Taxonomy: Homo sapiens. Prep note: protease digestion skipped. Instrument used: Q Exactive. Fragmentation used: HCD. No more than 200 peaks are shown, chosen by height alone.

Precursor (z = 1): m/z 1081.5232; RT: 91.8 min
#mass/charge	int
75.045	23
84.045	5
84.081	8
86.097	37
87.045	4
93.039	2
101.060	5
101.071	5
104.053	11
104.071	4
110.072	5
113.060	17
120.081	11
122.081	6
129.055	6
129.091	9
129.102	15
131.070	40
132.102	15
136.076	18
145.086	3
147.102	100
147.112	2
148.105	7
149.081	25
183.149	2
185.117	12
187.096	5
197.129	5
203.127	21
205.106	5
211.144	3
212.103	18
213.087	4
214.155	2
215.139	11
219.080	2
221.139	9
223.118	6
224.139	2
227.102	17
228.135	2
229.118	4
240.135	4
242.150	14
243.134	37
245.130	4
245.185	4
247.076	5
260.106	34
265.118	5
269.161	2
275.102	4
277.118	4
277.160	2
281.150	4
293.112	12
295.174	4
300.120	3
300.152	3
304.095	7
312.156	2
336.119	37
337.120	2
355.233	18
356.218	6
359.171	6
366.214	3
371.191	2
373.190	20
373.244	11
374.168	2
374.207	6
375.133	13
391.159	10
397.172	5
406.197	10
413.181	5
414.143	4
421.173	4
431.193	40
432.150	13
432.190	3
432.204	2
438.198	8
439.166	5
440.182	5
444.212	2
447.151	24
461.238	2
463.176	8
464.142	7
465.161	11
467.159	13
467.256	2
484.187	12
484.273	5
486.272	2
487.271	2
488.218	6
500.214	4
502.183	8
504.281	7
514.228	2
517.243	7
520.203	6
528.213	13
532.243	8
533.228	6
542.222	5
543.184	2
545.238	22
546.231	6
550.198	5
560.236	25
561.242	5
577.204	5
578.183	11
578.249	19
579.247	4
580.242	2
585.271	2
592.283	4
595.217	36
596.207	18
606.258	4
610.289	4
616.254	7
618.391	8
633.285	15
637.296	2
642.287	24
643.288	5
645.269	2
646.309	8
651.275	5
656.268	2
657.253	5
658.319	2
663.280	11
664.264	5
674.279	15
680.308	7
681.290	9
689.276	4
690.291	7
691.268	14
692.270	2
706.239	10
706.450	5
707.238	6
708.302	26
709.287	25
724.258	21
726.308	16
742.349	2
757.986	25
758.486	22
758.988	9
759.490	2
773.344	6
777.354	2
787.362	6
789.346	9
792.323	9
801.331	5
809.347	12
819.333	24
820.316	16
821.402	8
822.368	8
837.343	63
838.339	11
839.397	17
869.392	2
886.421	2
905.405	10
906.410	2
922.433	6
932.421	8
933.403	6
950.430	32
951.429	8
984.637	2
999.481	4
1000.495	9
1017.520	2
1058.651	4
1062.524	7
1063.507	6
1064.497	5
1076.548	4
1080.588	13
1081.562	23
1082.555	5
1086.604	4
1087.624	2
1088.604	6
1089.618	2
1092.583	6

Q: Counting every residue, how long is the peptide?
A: A total of 9 residues.

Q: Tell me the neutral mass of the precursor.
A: Result 1080.516 Da; calc: (m/z − 1.00728) × 1.

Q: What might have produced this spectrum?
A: {"IEYGDMQLI": 0.99}

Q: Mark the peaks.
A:
84.045 → immonium E-H2O
86.097 → immonium L/I
101.071 → immonium Q
104.053 → immonium M
132.102 → y1
136.076 → immonium Y
215.139 → a2
243.134 → b2
245.185 → y2
304.095 → GDM internal
336.119 → YGD internal
337.120 → YGD internal 13C
355.233 → y3-H2O
373.190 → MQL internal
373.244 → y3
375.133 → DMQ internal
406.197 → b3
465.161 → EYGD internal
467.159 → YGDM internal
486.272 → y4-H2O
488.218 → DMQL internal
504.281 → y4
560.236 → b5-H2O
561.242 → b5-H2O 13C
578.249 → b5
579.247 → b5 13C
658.319 → y6-H2O
681.290 → a6
709.287 → b6
809.347 → a7
819.333 → b7-H2O
820.316 → b7-NH3
822.368 → y7-NH3
837.343 → b7
838.339 → b7 13C
839.397 → y7
922.433 → a8
932.421 → b8-H2O
933.403 → b8-NH3
950.430 → b8
951.429 → b8 13C
1063.507 → p-H2O
1064.497 → p-NH3

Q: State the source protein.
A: 6-phosphogluconate dehydrogenase, decarboxylating (PGD, P52209), residues 190 to 198.